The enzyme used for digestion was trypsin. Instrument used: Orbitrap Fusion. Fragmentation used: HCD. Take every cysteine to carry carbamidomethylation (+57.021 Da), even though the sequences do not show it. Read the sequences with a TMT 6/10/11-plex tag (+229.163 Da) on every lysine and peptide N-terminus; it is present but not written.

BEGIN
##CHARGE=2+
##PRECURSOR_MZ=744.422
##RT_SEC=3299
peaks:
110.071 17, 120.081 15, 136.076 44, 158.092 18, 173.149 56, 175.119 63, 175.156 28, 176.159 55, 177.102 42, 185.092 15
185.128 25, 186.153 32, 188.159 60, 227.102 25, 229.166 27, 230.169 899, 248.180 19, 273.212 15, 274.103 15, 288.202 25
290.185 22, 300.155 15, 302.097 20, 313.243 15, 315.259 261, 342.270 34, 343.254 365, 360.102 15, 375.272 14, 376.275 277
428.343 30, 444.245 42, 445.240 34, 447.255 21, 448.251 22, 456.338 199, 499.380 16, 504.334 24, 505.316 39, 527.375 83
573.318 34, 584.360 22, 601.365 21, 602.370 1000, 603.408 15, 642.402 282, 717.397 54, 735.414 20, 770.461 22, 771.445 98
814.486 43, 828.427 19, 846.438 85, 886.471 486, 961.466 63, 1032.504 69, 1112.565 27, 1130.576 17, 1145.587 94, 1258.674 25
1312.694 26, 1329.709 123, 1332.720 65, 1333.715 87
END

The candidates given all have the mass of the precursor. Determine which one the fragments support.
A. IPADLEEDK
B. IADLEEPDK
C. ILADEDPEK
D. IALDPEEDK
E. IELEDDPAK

Best fit: C

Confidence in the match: 99%
Fragment assignments: 602.370 [y3], 230.169 [cleaved tag], 886.471 [b6], 343.254 [b1], 642.402 [b4], 376.275 [y1], 315.259 [a1], 456.338 [b2], 771.445 [b5], 1145.587 [y8], 846.438 [y5], 527.375 [b3], 1032.504 [y7], 961.466 [y6], 717.397 [y4], 505.316 [y2], 428.343 [a2], 1112.565 [b8], 227.102 [PE internal], 185.128 [LA internal], 584.360 [y3-H2O], 735.414 [parent-H2O 2+], 828.427 [y5-H2O], 499.380 [a3], 360.102 [DED internal], 300.155 [LAD internal]